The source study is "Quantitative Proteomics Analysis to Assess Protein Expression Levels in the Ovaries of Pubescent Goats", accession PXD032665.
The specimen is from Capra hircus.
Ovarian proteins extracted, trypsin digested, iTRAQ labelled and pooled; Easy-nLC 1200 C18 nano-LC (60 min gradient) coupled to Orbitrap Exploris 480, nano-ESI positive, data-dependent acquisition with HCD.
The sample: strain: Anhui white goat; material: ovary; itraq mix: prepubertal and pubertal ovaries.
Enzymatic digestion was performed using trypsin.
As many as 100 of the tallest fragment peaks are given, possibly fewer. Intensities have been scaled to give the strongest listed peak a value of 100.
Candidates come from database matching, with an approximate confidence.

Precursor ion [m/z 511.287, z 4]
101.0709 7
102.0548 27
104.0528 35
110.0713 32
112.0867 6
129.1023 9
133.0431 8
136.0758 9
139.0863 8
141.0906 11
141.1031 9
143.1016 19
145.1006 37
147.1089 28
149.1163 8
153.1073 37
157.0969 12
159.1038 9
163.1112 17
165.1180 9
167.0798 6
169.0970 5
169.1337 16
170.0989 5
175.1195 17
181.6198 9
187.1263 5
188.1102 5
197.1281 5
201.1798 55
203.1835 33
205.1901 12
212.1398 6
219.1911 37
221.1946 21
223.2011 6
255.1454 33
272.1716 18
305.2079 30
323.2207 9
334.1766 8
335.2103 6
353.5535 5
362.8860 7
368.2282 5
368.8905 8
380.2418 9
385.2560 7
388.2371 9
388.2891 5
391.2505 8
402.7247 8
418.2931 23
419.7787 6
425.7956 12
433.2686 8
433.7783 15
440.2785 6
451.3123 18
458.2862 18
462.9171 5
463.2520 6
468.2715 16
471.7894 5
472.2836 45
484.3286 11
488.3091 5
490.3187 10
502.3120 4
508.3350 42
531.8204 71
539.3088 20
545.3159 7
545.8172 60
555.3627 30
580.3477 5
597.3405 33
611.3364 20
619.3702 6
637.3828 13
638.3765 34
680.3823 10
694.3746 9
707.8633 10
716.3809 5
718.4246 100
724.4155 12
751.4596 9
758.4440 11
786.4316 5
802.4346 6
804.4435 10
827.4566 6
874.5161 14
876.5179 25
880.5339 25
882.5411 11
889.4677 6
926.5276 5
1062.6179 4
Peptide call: (+304.21)-LSNRPAFMPSEGK(+304.21) [50%]; else (+304.21)-ISNRPAFMPSEGK(+304.21) [50%]
Fragment ions, taking the likeliest candidate: 102.0548 = immonium E | 104.0528 = immonium M | 112.0867 = immonium R-17 | 388.2371 = b4(2+) | 402.7247 = y5-17(2+) | 418.2931 = b1 | 451.3123 = y1 | 472.2836 = b6(2+) | 508.3350 = y2 | 545.8172 = b7(2+) | 611.3364 = b8(2+) | 619.3702 = b3 | 637.3828 = y3 | 694.3746 = b10-18(2+) | 724.4155 = y4 | 758.4440 = b4-17 | 804.4435 = y5-17 | 926.5276 = b6-17